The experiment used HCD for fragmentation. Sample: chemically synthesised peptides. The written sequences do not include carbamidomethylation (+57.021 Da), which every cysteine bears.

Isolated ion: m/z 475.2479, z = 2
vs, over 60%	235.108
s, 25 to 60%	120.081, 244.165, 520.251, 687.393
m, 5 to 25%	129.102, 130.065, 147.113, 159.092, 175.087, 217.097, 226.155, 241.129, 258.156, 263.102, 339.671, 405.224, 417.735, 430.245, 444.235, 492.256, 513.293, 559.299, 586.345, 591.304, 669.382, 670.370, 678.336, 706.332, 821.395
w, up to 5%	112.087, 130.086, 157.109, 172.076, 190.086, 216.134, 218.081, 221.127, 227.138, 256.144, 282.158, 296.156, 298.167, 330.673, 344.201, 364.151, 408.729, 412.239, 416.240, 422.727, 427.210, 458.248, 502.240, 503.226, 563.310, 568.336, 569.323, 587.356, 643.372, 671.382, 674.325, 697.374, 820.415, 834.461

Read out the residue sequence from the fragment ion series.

Neutral precursor mass: 948.481 Da, from m/z 475.2479 at charge 2+.

Take water plus a proton (19.018) as the start and read the y series from the C-terminus:
y1 147.113: +128.095 = K
y2 244.165: +97.052 = P
y3 430.245: +186.080 = W
y4 586.345: +156.100 = R
y5 687.393: +101.048 = T
y6 834.461: +147.068 = F
The whole peptide (MH+) lies 115.03 above the last y ion, matching D

b ladder as read from the N-terminus, with a proton (1.007) as the base:
b2 263.102: +262.095 = a gap, perhaps D + F, or M + M
b3 364.151: +101.049 = T
b4 520.251: +156.100 = R
b5 706.332: +186.081 = W
MH+ - H2O - last b ion: 225.15 = a gap, perhaps K + P

The match is the peptide DFTRWPK. Its calculated mass is 948.482 Da.

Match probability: 99%
Matched peaks: 112.087 imm R-NH3 | 120.081 imm F | 129.102 y1-H2O | 130.086 y1-NH3 | 147.113 y1 | 159.092 imm W | 226.155 y2-H2O | 227.138 y2-NH3 | 235.108 a2 | 244.165 y2 | 258.156 int TR | 263.102 b2 | 344.201 y5++ | 364.151 b3 | 405.224 int FTR | 408.729 y6-H2O++ | 417.735 y6++ | 430.245 y3 | 444.235 int TRW | 492.256 a4 | 502.240 b4-H2O | 503.226 b4-NH3 | 520.251 b4 | 568.336 y4-H2O | 569.323 y4-NH3 | 586.345 y4 | 591.304 int FTRW | 669.382 y5-H2O | 670.370 y5-NH3 | 678.336 a5 | 687.393 y5 | 706.332 b5 | 834.461 y6